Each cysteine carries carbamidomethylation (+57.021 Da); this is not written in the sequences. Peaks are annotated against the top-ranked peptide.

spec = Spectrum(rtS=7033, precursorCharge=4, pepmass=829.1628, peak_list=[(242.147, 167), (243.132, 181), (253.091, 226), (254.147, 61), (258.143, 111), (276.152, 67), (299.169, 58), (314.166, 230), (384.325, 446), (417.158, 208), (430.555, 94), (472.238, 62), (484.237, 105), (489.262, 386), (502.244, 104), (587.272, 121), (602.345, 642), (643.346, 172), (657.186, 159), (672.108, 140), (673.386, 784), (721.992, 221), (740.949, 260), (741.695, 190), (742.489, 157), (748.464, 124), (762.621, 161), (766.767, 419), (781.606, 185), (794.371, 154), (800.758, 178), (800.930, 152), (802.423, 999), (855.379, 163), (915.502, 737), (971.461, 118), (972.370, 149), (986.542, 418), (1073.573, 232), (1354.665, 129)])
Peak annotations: 802.423 is y_7, 673.386 is y_6, 915.502 is y_8, 602.345 is y_5, 986.542 is y_9, 489.262 is y_4, 1073.573 is y_10, 314.166 is int ALE, 417.158 is int ATED, 243.132 is int IE, 242.147 is b_3, 855.379 is b_9-H2O, 587.272 is b_6, 258.143 is y_2-H2O, 276.152 is y_2, 472.238 is b_5, 299.169 is int ALN
Rank 1: AVATEDAQSYAEKEGLSFIETSALEALNVEK
Match probability: 90%
PTMs: none; Error: -0.8 ppm; Backbone bonds with an ion: 11 of 30

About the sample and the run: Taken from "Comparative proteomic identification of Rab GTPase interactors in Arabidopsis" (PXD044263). Sample source (organism): Arabidopsis thaliana. Recorded for this sample: strain: Col-0; material: roots; treatment: naphthyl acetic acid; dose: 5 µM; time: 3 days after treatment (17 days growth); medium: 0.3x Murashige and Skoog, 1% sucrose, liquid; extract: anti-GFP co-immunoprecipitation of crosslinked microsomes. The protein sample was treated with trypsin for digestion. The instrument used was Q Exactive.